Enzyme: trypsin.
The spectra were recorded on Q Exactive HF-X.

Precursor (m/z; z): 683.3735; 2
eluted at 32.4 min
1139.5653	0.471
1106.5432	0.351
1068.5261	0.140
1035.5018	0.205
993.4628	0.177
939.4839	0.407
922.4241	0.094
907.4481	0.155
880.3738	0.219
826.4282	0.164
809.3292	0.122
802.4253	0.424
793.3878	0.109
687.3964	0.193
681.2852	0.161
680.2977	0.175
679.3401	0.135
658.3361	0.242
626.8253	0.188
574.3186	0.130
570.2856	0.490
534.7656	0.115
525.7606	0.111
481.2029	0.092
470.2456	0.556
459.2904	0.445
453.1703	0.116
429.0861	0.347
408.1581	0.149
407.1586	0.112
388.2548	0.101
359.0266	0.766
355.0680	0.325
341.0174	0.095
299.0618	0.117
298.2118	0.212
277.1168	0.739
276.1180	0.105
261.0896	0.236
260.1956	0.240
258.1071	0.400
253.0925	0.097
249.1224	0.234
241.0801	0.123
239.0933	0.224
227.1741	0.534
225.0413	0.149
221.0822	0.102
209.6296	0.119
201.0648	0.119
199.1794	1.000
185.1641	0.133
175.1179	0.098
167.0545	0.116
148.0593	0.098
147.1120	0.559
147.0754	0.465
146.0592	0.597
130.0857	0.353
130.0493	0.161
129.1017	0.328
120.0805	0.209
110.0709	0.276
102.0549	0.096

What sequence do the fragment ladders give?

Precursor at m/z 683.3735 and 2+, hence neutral mass 1364.732 Da.

y series (read from the C-terminus; start 19.018, water plus a proton):
y1 147.1120: +128.0942 = K
y2 260.1956: +113.0836 = L/I
y? 388.2548: +128.0592 = a gap (could be Q, or A + G, in either order)
y? 459.2904: +71.0356 = A
y? 574.3186: +115.0282 = D
y? 687.3964: +113.0778 = L/I
y? 802.4253: +115.0289 = D
y? 939.4839: +137.0586 = H
y? 1068.5261: +129.0422 = E
y? 1139.5653: +71.0392 = A
Whole peptide (MH+) minus the last y ion: 226.17 = possibly L/I + L/I

From the N-terminus, the b series, with one proton (1.007) as its origin:
b2 227.1741: +226.1668 = possibly L/I + L/I
b3 298.2118: +71.0377 = A
b? 679.3401: +381.1283 = a gap of unknown composition
b? 907.4481: +228.1080 = a gap (could be D + L/I, or E + V, or M + P, in either order)
b? 1035.5018: +128.0537 = a gap (could be Q, or A + G, in either order)
b? 1106.5432: +71.0414 = A
How far from the last b ion to MH+ minus water? 241.19 = a gap (could be K + L/I, in either order)

Between the cleavages of b 1035.5018 and y 388.2548, by the precursor mass: 57.01 = G

That gives [gap 226.1668]AEHDLDAGALK; these steps do not settle the rest. Leu and Ile weigh the same, so both are written L.

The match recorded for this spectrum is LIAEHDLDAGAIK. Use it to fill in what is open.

LI weighs 226.168, for the gap of 226.1668.
The whole peptide comes to 1364.730 Da, against 1364.732 measured.

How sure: firm
Annotation: 102.0549 immonium E, 110.0709 immonium H, 129.1017 y_1-H2O, 130.0857 y_1-NH3, 147.1120 y_1, 199.1794 a_2, 227.1741 b_2, 253.0925 internal HD, 260.1956 y_2, 298.2118 b_3, 388.2548 y_4, 453.1703 internal AEHD, 459.2904 y_5, 470.2456 y_9++, 481.2029 internal HDLD, 525.7606 y_10-H2O++, 534.7656 y_10++, 570.2856 y_11++, 574.3186 y_6, 626.8253 y_12++, 679.3401 b_6, 687.3964 y_7, 802.4253 y_8, 907.4481 b_8, 939.4839 y_9, 1035.5018 b_10, 1068.5261 y_10, 1106.5432 b_11, 1139.5653 y_11